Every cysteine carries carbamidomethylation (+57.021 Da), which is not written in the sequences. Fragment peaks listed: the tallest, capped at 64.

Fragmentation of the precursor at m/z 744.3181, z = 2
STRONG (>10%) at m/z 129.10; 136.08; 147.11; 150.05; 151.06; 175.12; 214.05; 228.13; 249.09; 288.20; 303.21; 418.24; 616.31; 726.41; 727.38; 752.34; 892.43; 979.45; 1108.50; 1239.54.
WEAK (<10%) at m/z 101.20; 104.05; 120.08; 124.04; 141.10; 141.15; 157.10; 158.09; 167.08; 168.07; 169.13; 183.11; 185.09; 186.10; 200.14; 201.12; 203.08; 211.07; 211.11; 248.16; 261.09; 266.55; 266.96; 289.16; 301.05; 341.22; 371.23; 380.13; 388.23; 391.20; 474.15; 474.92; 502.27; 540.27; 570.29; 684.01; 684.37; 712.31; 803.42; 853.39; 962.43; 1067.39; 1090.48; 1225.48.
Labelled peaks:
- 175.12: y1 +R
- 289.16: y2 +N
- 388.23: y3 +V
- 502.27: y4 +N
- 616.31: y5 +N
- 892.43: y7 +FE
- 979.45: y8 +S
- 1108.50: y9 +E
- 1239.54: y10 +M
- 249.09: b2 +TM(+15.99)
- 380.13: b3 +M
- 158.09: y1-17
- 962.43: y8-17
- 1090.48: y9-18
- 185.09: b2-64
- 712.31: precursor-64^2
- 104.05: M immonium
- 120.08: F immonium
Call: TM(+15.99)MESFENNVNR
Probability correct: 99%
Formula: C59H94N18O23S2; Explained intensity: 38%; Backbone bonds with an ion: 9 of 11; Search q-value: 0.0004; Precursor neutral mass: 1486.622 Da

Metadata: The sample was taken from Marchantia polymorpha. Recorded for this sample: run type: fraction series; material: thallus with rhizoids; pooled conditions: Tak-1, Tak-2, Mpfer-1, Mpmri-1; extract: strong cation exchange fractionation; fraction: SCX fraction 5. Digestion enzyme: trypsin. Precursors were fragmented using HCD; instrument: Q Exactive Plus.